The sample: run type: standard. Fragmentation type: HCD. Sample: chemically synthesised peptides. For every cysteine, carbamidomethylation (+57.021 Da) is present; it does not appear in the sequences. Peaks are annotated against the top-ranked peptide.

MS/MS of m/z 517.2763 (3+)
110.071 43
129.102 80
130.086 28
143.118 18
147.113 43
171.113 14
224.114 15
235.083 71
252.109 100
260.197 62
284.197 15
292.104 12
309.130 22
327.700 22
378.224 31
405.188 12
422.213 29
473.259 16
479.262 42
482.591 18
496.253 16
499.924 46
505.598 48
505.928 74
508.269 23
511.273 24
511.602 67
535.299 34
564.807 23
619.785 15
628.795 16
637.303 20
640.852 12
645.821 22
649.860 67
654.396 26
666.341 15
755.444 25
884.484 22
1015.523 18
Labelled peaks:
m/z 147.113: y1
m/z 260.197: y2
m/z 654.396: y5
m/z 327.700: y5++
m/z 755.444: y6
m/z 378.224: y6++
m/z 884.484: y7
m/z 1015.523: y8
m/z 508.269: y8++
m/z 564.807: y9++
m/z 649.860: y11++
m/z 479.262: y12+++
m/z 252.109: b2
m/z 309.130: b3
m/z 422.213: b4
m/z 535.299: b5
m/z 666.341: b6
m/z 645.821: b11++
m/z 129.102: y1-H2O
m/z 130.086: y1-NH3
m/z 640.852: y11-H2O++
m/z 235.083: b2-NH3
m/z 292.104: b3-NH3
m/z 405.188: b4-NH3
m/z 637.303: b11-NH3++
m/z 224.114: a2
m/z 511.273: precursor-H2O+++
m/z 511.602: precursor-NH3+++
m/z 143.118: int. GI-CO
m/z 171.113: int. GI
m/z 284.197: int. GIL
m/z 496.253: int. ETHK
m/z 110.071: immonium H
Suggested sequence: NHGILMETHKELK
ID confidence: near certain, 99%
Mods: none
Chemical formula: C67H112N20O20S
Monoisotopic mass: 1548.8082 Da
Share of listed intensity explained: 82%
Residues whose order the peaks leave open: H9-E11